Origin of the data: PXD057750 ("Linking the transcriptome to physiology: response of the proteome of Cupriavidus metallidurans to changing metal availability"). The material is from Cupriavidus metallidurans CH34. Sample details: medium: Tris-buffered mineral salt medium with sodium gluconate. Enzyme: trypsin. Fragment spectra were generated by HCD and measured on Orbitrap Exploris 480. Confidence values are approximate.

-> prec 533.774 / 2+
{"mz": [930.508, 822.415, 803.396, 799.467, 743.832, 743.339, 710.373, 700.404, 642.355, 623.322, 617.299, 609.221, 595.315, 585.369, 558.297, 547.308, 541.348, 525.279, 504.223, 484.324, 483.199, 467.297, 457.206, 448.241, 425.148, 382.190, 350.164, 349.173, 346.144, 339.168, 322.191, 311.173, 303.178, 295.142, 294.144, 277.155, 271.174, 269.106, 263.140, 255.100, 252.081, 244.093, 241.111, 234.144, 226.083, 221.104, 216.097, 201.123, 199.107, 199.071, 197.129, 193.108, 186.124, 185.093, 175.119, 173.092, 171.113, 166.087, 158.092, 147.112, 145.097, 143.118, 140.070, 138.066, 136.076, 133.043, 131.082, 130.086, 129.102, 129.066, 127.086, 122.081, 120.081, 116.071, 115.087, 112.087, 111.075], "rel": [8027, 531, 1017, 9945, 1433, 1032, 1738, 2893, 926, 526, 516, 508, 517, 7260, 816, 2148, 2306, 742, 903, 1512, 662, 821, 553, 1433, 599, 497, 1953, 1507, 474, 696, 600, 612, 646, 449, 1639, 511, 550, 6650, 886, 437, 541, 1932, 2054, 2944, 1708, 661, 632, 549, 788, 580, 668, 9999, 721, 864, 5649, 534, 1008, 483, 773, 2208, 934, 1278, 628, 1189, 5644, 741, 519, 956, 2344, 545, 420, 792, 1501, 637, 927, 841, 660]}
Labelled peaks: y1 +K at 147.11; y2 +S at 234.14; y3 +D at 349.17; y4 +V at 448.24; y5 +V at 547.31; y6 +Y at 710.37; b2 +EN at 244.09; y1-H2O at 129.10; y1-NH3 at 130.09; b2-H2O at 226.08; b3-H2O at 339.17; a2 at 216.10; imm Y at 136.08
Candidate sequences:
#1 ENIYVVDSK (secure)
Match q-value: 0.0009
Protein's organism: Cupriavidus metallidurans
Probable co-eluting peptide: HMVDTPVLR, charge 2, m/z 534.29; its peaks: y1 at 175.12; b2 at 269.11; b4 at 483.20; y4 at 484.32; y5 at 585.37; y6 at 700.40; y7 at 799.47; y8 at 930.51